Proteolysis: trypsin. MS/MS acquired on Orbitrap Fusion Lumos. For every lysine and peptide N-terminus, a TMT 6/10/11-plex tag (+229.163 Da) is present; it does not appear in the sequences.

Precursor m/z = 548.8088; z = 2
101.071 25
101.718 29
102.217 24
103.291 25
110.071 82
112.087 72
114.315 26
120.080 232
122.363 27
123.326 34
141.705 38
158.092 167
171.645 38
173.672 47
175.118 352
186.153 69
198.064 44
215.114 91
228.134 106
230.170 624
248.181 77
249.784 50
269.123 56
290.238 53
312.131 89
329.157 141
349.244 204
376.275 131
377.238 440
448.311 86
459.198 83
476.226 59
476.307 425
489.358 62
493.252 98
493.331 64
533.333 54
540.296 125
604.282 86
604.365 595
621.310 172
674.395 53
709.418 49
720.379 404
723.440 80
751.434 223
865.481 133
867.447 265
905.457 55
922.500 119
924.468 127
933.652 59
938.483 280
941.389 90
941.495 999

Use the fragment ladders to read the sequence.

Neutral mass 1095.603 Da (precursor m/z 548.8088, 2+).

y series (read from the C-terminus; start 19.018, water plus a proton):
y1 175.118: +156.100 = R
y? 493.252: +318.134 = an unread stretch
y? 621.310: +128.058 = Q
y? 720.379: +99.069 = V
The gap from the last y ion to the whole peptide (MH+) is 376.23, which corresponds to F with the terminal +229.16

b-ion ladder, read starting at the N-terminus, from a single proton (1.007):
b1 377.238: +376.231 = F with the terminal +229.16
b2 476.307: +99.069 = V
b3 604.365: +128.058 = Q
b4 751.434: +147.069 = F
b5 865.481: +114.047 = N
b6 922.500: +57.019 = G
What is left from the last b ion to MH+ less water: 156.10 = R

The matching peptide is FVQFNGR; 1095.603 Da is its calculated mass.

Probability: 0.99
Fragment assignments: 230.170 tag ion | 604.365 b3 | 377.238 b1 | 476.307 b2 | 720.379 y6 | 175.118 y1 | 120.080 F immonium | 751.434 b4 | 349.244 a1 | 621.310 y5 | 158.092 y1-NH3 | 329.157 y3-NH3 | 865.481 b5 | 540.296 prec-NH3^2+ | 922.500 b6 | 228.134 int(VQ) | 493.252 y4 | 215.114 y2-NH3 | 448.311 a2 | 604.282 y5-NH3 | 723.440 a4 | 112.087 R-NH3 immonium | 476.226 y4-NH3 | 101.071 Q immonium